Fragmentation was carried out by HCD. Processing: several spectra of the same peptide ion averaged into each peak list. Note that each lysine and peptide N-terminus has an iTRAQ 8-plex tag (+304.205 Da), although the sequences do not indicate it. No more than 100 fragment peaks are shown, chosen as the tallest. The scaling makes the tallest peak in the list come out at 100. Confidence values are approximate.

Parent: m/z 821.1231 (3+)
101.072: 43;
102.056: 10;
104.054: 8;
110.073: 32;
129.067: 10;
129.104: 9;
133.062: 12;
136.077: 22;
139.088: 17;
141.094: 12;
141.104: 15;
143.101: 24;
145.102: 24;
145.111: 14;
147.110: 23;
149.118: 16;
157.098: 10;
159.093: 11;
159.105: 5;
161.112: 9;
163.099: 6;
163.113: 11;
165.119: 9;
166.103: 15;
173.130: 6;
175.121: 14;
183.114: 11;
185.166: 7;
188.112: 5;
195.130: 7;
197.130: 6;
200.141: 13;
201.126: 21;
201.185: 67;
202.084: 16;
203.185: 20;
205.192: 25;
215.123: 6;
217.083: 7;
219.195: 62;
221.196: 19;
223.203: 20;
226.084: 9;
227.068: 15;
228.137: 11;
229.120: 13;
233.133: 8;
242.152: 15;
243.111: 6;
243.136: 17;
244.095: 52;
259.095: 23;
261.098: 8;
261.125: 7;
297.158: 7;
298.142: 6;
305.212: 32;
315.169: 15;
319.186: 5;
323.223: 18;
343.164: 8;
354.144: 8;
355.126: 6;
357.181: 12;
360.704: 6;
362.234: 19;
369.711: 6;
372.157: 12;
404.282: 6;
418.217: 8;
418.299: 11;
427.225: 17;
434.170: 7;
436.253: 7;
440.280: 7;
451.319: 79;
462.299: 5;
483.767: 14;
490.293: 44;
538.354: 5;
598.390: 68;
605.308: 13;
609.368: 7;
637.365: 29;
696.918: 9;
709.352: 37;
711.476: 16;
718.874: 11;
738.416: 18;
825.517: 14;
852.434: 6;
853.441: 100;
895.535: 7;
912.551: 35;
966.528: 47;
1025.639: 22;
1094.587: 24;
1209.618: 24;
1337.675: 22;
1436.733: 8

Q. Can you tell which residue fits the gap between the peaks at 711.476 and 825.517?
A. Measured gap 114.041 versus residue mass 114.043: a match to asparagine (N).

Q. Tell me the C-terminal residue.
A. K, that is, lysine.

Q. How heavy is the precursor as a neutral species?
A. By the relation M = (m/z − 1.00728) × 3, M is 2460.347 Da.

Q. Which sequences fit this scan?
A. GQFTDLQDQVISNLFK, confident, 99%

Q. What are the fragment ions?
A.
y1 451.319
y2 598.390
y3 711.476
y4 825.517
y5 912.551
y6 1025.639
b1 362.234
b2 490.293
b3 637.365
b4 738.416
b5 853.441
b6 966.528
b7 1094.587
b8 1209.618
b9 1337.675
b10 1436.733
y5-NH3 895.535
a2 462.299
a3 609.368
internal ISN-H2O 297.158
internal ISN 315.169
internal DQV 343.164
internal DLQ 357.181
internal QDQ 372.157
imm(Q) 101.072
cleaved tag 305.212

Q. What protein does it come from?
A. Putative acid--amine ligase YgiC (ygiC, P0ADT5), residues 217 to 232.

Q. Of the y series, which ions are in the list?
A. y1, y2, y3, y4, y5 and y6.

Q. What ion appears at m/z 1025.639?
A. Peak at m/z 1025.639, assigned y6: the last 6 residues (ISNLFK), charge 1+.